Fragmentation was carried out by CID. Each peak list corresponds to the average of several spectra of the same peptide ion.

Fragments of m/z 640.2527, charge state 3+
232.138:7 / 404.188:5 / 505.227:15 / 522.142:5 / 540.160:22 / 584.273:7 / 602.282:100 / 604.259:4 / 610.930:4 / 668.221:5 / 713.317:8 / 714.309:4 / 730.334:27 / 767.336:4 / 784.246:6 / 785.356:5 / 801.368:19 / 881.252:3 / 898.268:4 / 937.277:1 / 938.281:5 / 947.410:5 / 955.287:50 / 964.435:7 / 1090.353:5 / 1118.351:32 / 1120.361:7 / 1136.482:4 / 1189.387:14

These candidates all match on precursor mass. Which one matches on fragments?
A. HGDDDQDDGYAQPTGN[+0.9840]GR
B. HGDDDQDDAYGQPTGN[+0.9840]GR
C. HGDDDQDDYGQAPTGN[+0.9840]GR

A: HGDDDQDDGYAQPTGN[+0.9840]GR.

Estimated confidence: 99%
Matched peaks: 232.138: y2, 404.188: y4, 505.227: y5, 602.282: y6, 730.334: y7, 801.368: y8, 964.435: y9, 1136.482: y11, 540.160: b5, 668.221: b6, 898.268: b8, 955.287: b9, 1118.351: b10, 1189.387: b11, 584.273: y6-H2O, 713.317: y7-NH3, 947.410: y9-NH3, 881.252: b8-NH3, 937.277: b9-H2O, 1090.353: a10, 714.309: y7-NH3 13C